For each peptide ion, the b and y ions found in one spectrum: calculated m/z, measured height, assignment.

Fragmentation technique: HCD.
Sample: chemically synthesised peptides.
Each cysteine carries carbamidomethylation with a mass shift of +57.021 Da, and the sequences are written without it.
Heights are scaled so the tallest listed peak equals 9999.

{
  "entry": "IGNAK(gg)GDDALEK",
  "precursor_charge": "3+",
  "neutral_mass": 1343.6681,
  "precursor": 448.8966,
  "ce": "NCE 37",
  "peakList": [[147.11, 5600, "y1"], [171.11, 2800, "b2"], [276.16, 6498, "y2"], [285.16, 2800, "b3"], [356.19, 1600, "b4"], [389.24, 3501, "y3"], [460.28, 3798, "y4"], [495.25, 700, "y8^2+"], [530.77, 600, "y9^2+"], [575.30, 2500, "y5"], [587.79, 200, "y10^2+"], [690.33, 1200, "y6"], [747.35, 9999, "y7"], [956.44, 100, "b9"], [989.49, 700, "y8"], [1060.53, 300, "y9"]]
}

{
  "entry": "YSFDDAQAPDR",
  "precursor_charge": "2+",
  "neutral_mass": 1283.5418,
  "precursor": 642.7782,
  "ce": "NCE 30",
  "peakList": [[175.12, 2400, "y1"], [251.10, 6098, "b2"], [290.15, 400, "y2"], [387.20, 7099, "y3"], [458.24, 8100, "y4"], [513.20, 800, "b4"], [517.73, 1000, "y9^2+"], [561.25, 400, "y10^2+"], [586.29, 5297, "y5"], [628.22, 800, "b5"], [657.33, 6699, "y6"], [699.26, 200, "b6"], [772.36, 6899, "y7"], [827.32, 200, "b7"], [887.39, 9999, "y8"], [898.36, 400, "b8"], [1034.45, 9398, "y9"], [1121.49, 5698, "y10"]]
}

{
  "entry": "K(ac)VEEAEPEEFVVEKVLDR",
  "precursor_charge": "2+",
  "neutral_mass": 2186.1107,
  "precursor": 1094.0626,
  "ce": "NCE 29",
  "peakList": [[175.12, 1899, "y1"], [270.18, 4599, "b2"], [290.15, 600, "y2"], [399.22, 3100, "b3"], [403.23, 1400, "y3"], [502.30, 1300, "y4"], [528.27, 2400, "b4"], [599.30, 2600, "b5"], [630.39, 1400, "y5"], [728.35, 2600, "b6"], [730.39, 1899, "y12^2+"], [759.44, 1400, "y6"], [794.91, 500, "y13^2+"], [858.50, 1600, "y7"], [894.95, 400, "y15^2+"], [957.57, 900, "y8"], [959.48, 1100, "y16^2+"], [1009.01, 100, "y17^2+"], [1083.48, 100, "b9"], [1104.64, 1200, "y9"], [1233.68, 1000, "y10"], [1329.62, 200, "b11"], [1362.73, 400, "y11"], [1459.78, 9999, "y12"], [1588.82, 1600, "y13"], [1659.86, 1200, "y14"], [1788.90, 200, "y15"], [1917.94, 400, "y16"]]
}

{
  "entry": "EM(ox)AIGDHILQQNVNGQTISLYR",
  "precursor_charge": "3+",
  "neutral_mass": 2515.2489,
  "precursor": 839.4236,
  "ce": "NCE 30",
  "peakList": [[175.12, 1305, "y1"], [277.09, 1087, "b2"], [338.18, 870, "y2"], [348.12, 1087, "b3"], [451.27, 870, "y3"], [538.30, 3479, "y4"], [562.77, 435, "b10^2+"], [626.80, 435, "b11^2+"], [651.38, 1305, "y5"], [683.82, 652, "b12^2+"], [733.36, 435, "b13^2+"], [752.43, 3479, "y6"], [770.31, 435, "b7"], [880.49, 870, "y7"], [883.40, 435, "b8"], [937.51, 5000, "y8"], [996.48, 1522, "b9"], [1051.55, 9999, "y9"], [1124.54, 1305, "b10"], [1150.62, 1522, "y10"], [1264.66, 1087, "y11"], [1392.72, 435, "y12"]]
}

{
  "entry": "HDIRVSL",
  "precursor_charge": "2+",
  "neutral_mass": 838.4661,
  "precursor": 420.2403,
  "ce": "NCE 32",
  "peakList": [[110.07, 9999, "imm H"], [132.10, 600, "y1"], [219.13, 500, "y2"], [253.09, 2300, "b2"], [261.64, 900, "b4^2+"], [311.18, 300, "b5^2+"], [354.69, 800, "b6^2+"], [366.18, 200, "b3"], [474.30, 1400, "y4"], [522.28, 200, "b4"], [587.39, 5097, "y5"], [702.41, 7299, "y6"], [708.38, 100, "b6"]]
}

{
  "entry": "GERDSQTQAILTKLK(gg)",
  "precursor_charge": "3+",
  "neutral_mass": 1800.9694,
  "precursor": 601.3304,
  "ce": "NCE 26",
  "peakList": [[187.07, 100, "b2"], [261.16, 900, "y1"], [337.15, 200, "b6^2+"], [343.17, 100, "b3"], [358.74, 600, "y5^2+"], [374.24, 1200, "y2"], [387.67, 800, "b7^2+"], [415.28, 500, "y6^2+"], [451.70, 1999, "b8^2+"], [487.22, 5297, "b9^2+"], [502.33, 1700, "y3"], [514.83, 100, "y8^2+"], [543.76, 1700, "b10^2+"], [545.23, 200, "b5"], [565.35, 200, "y9^2+"], [600.30, 600, "b11^2+"], [603.38, 7099, "y4"], [650.83, 400, "b12^2+"], [673.29, 1800, "b6"], [716.47, 9999, "y5"], [771.42, 700, "b14^2+"], [774.34, 1500, "b7"], [829.55, 3798, "y6"], [900.59, 3401, "y7"], [902.40, 1400, "b8"], [973.43, 4699, "b9"], [1028.65, 300, "y8"], [1086.52, 1400, "b10"]]
}

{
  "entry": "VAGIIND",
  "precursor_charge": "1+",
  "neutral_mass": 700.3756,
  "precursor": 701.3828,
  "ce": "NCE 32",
  "peakList": [[171.11, 1600, "b2"], [228.13, 9999, "b3"], [248.09, 3100, "y2"], [341.22, 8197, "b4"], [361.17, 2900, "y3"], [454.30, 1100, "b5"]]
}

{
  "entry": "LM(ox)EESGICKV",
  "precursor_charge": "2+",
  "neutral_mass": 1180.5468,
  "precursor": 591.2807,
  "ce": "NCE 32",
  "peakList": [[118.09, 300, "y1"], [246.18, 3798, "y2"], [261.13, 3401, "b2"], [390.17, 1899, "b3"], [406.21, 6000, "y3"], [519.21, 700, "b4"], [519.30, 600, "y4"], [534.74, 1400, "y9^2+"], [576.32, 1700, "y5"], [606.24, 200, "b5"], [663.35, 4699, "y6"], [776.35, 700, "b7"], [792.39, 3100, "y7"], [921.43, 9999, "y8"], [936.38, 200, "b8"], [1068.47, 1999, "y9"]]
}